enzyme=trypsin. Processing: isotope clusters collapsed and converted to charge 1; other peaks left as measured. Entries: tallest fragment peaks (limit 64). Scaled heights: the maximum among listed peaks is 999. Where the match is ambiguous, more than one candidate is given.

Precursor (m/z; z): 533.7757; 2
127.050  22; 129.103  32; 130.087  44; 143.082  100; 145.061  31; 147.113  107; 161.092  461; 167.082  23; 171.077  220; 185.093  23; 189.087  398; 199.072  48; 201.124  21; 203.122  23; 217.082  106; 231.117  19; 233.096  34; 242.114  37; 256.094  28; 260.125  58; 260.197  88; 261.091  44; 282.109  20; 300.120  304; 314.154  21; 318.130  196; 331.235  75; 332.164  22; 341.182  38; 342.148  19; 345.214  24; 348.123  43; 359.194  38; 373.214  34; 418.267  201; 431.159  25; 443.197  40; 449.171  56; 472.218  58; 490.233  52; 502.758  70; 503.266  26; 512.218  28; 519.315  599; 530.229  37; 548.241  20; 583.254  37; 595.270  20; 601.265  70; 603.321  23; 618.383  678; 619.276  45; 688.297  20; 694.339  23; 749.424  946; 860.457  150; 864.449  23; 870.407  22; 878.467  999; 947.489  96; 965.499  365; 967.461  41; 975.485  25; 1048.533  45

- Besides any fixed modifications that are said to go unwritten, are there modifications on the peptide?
  Nope.

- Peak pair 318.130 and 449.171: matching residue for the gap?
  The distance between the peaks is 131.041, which fits the residue mass of methionine (M), 131.040.

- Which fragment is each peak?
  129.103 y1-H2O, 130.087 y1-NH3, 147.113 y1, 161.092 a2, 171.077 b2-H2O, 189.087 b2, 199.072 int SE-H2O, 201.124 int VT, 203.122 int MV-CO, 217.082 int SE, 231.117 int MV, 233.096 int EM-CO, 242.114 int TSA-H2O, 260.125 int TSA, 260.197 y2, 261.091 int EM, 300.120 b3-H2O, 314.154 int MVT-H2O, 318.130 b3, 331.235 y3, 332.164 int MVT, 348.123 int SEM, 359.194 int VTSA, 418.267 y4, 431.159 b4-H2O, 449.171 b4, 519.315 y5, 530.229 b5-H2O, 548.241 b5, 618.383 y6, 749.424 y7, 860.457 y8-H2O, 878.467 y8, 947.489 y9-H2O, 965.499 y9

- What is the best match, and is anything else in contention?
  TSEMVTSAIK
Est. probability: 99%
Also possible: n/a

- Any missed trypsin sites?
  No, none.